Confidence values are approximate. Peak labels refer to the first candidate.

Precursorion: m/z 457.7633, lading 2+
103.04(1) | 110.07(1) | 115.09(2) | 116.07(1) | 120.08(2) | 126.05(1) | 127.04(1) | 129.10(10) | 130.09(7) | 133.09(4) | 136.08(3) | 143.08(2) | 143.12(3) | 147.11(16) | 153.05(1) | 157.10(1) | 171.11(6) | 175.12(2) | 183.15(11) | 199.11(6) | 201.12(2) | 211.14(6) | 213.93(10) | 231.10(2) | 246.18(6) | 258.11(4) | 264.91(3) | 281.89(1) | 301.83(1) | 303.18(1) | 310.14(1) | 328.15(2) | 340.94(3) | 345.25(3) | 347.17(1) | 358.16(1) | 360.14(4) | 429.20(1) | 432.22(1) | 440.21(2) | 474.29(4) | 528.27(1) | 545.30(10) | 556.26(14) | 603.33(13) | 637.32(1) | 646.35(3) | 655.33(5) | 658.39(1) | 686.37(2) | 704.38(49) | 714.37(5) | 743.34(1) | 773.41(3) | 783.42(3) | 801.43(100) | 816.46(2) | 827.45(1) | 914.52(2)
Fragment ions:
129.10: y1-H2O
130.09: y1-NH3
147.11: y1
171.11: int(PT-CO)
183.15: a2
199.11: int(PT)
211.14: b2
231.10: int(TE)
246.18: y2
310.14: int(PTE-H2O)
328.15: int(PTE)
345.25: y3
358.16: int(EEV)
360.14: int(TEE)
474.29: y4
556.26: int(PTEEV)
603.33: y5
655.33: int(PTEEVV)
686.37: y6-H2O
704.38: y6
783.42: y7-H2O
801.43: y7
914.52: parent
Candidate sequences:
  LPTEEVVK: 99%
Modified residues: none
Error: -0.0 ppm
Intensity explained: 76%
Backbone bonds with an ion: 7 of 7
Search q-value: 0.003
Protein match: Slr0924 protein (slr0924, Q55386)
Observed mass: 913.512 Da
Termini: one end was not made by the enzyme

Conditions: Species: Synechocystis sp. PCC 6803. Recorded for this sample: strain: PCC 6803 wild type; material: cells; genotype: wild type carrying rhamnose-inducible FLAG-tagged protein plasmid; medium: CD medium, high-density cultivation; time: 24 h after rhamnose induction; extract: anti-FLAG co-immunoprecipitation eluate. The proteins underwent trypsin digestion. Instrument for these spectra: Q Exactive HF. Charge deconvolution was applied to those fragments whose charge was readable.